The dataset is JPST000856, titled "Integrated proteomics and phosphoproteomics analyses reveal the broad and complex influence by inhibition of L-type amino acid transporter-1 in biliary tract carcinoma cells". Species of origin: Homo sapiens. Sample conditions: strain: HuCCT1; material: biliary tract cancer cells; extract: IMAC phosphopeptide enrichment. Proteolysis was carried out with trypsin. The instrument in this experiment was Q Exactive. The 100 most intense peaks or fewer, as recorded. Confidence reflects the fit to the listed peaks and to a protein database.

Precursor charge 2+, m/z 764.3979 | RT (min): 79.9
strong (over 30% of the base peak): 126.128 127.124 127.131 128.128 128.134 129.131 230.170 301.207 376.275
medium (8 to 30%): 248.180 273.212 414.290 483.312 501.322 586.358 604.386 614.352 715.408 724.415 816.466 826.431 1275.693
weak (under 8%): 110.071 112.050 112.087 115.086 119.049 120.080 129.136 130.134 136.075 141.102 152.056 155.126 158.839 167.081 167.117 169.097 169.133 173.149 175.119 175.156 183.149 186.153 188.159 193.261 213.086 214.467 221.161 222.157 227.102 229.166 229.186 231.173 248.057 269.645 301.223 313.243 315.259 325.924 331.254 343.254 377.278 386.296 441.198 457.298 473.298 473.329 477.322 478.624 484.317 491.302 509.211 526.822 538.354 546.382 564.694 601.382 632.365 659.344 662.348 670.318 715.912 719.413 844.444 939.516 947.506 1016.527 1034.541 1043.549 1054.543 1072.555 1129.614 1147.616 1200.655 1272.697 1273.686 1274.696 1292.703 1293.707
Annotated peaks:
- y1, 376.275
- y2, 491.302
- y3, 604.386
- y4, 719.413
- y5, 816.466
- y6, 947.506
- b1, 301.207
- b2, 414.290
- y7-98, 1016.527
- y8-98, 1129.614
- b3-98, 483.312
- b4-98, 614.352
- b6-98, 826.431
- b7-98, 939.516
- b8-98, 1054.543
- a1, 273.212
- a2, 386.296
- precursor-98^2+, 715.408
- PD internal, 213.086
- PDLD internal, 441.198
- whole tag, 230.170
- reporter, 126.128
- reporter, 127.124
- reporter, 127.131
- reporter, 128.128
- reporter, 128.134
- reporter, 129.131
- reporter, 129.136
- reporter, 130.134
- whole tag M+1, 231.173
- y1 M+1, 377.278
- b3-98 M+1, 484.317
- precursor-98^2+ M+1, 715.912
Proposed sequence: (+229.16)-ALS(+79.97)MPDLDK(+229.16) (confident)
Modified residues: a TMT 6/10/11-plex tag on the N-terminus, phosphorylation on S3 and a TMT 6/10/11-plex tag on K9 | Mass error: -0.6 ppm | Share of listed intensity explained: 81% | Bond coverage: 8 of 8 | Protein match: PDZ domain-containing protein 2 (PDZD2, O15018) | Protein's organism: Homo sapiens | Residues the ladder does not order: none